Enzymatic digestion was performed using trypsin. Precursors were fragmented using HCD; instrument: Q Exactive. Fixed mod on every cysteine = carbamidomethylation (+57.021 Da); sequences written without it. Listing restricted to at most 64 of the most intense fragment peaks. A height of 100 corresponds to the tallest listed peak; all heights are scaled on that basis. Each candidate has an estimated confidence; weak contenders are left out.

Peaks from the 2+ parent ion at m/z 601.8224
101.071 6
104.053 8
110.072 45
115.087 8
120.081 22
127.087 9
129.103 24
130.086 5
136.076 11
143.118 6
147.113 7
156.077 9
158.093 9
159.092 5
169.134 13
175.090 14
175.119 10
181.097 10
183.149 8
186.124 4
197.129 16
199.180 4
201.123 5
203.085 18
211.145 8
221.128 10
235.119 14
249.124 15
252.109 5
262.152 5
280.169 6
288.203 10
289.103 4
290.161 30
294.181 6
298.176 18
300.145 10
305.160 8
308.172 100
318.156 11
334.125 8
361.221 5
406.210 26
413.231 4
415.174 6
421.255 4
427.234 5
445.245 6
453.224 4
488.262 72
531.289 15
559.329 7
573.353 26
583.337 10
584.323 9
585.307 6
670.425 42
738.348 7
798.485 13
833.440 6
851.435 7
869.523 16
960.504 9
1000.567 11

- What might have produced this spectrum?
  {"AMMAQPLVVSR": "99%"}

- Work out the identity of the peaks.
  101.071 [immonium Q]; 104.053 [immonium M]; 158.093 [y1-NH3+]; 175.090 [a2+]; 175.119 [y1+]; 203.085 [b2+]; 262.152 [y2+]; 334.125 [b3+]; 361.221 [y3+]; 670.425 [y6+]; 798.485 [y7+]; 869.523 [y8+]; 1000.567 [y9+]

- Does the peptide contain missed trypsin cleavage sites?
  No, none.